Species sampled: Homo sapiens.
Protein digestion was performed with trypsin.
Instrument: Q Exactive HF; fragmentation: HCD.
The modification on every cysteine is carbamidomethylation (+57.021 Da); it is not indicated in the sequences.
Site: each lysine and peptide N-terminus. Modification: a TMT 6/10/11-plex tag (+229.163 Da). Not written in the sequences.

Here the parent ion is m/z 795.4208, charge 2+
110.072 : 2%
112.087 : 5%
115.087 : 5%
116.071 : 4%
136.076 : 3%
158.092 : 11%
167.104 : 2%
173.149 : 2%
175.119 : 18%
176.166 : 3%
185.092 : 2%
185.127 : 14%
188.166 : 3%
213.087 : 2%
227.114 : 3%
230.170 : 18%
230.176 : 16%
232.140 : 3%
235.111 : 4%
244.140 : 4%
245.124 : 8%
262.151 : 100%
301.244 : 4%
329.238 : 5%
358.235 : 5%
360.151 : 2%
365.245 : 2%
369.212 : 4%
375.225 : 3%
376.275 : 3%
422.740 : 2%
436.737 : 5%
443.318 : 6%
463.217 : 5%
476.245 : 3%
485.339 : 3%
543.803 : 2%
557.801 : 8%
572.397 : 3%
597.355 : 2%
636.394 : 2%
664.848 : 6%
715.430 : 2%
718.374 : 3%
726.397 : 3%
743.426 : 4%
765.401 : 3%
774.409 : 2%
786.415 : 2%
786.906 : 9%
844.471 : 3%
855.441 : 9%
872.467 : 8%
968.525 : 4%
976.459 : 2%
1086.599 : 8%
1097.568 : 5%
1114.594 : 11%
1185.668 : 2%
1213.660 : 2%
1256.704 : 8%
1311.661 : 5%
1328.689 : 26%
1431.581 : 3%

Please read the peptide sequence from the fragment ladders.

Since the precursor at m/z 795.4208 has charge 2+, its neutral mass is 1588.827 Da.

y ions, from the C-terminus, starting at water plus a proton (19.018):
y1 175.119: +156.101 = R
y2 262.151: +87.032 = S
y4 476.245: +214.094 = a gap, perhaps D + V
y6 718.374: +242.129 = a gap, perhaps E + L/I
y8 976.459: +258.085 = a gap consistent with E + E
Between the last y ion and the whole peptide (MH+): 613.38 = unidentified residues

b series, read from the N-terminus, starting from a proton (1.007):
b1 329.238: +328.231 = V with the terminal +229.16
b2 485.339: +156.101 = R
b4 743.426: +258.087 = a gap consistent with E + E
b5 872.467: +129.041 = E
b7 1114.594: +242.127 = a gap, perhaps E + L/I
b8 1213.660: +99.066 = V
b9 1328.689: +115.029 = D
Between the last b ion and the whole peptide (MH+ - H2O): 243.13 = a gap, perhaps R + S

Between the cleavages of b 485.339 and y 976.459, by the precursor mass: 129.04 = E
Between the cleavages of b 743.426 and y 976.459, by the precursor mass: 129.04 = E

So far the sequence reads VREEE(242.127 Da)VDSR, with masses in place of the unread parts.

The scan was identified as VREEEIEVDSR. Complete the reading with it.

IE weighs 242.127, for the gap of 242.127.
Total: 1588.826 Da calculated, 1588.827 Da from the precursor.

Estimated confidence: 99%
Ions assigned:
- 175.119: y1 +R
- 262.151: y2 +S
- 476.245: y4 +VD
- 718.374: y6 +IE
- 976.459: y8 +EE
- 329.238: b1 +V
- 485.339: b2 +R
- 743.426: b4 +EE
- 872.467: b5 +E
- 436.737: b5^2
- 1114.594: b7 +IE
- 557.801: b7^2
- 1213.660: b8 +V
- 1328.689: b9 +D
- 664.848: b9^2
- 158.092: y1-17
- 244.140: y2-18
- 245.124: y2-17
- 360.151: y3-17
- 597.355: b3-17
- 726.397: b4-17
- 855.441: b5-17
- 968.525: b6-17
- 1097.568: b7-17
- 1311.661: b9-17
- 301.244: a1
- 715.430: a4
- 844.471: a5
- 1086.599: a7
- 1185.668: a8
- 786.415: prec-18^2
- 786.906: prec-17^2
- 112.087: immonium R-17
- 230.170: whole tag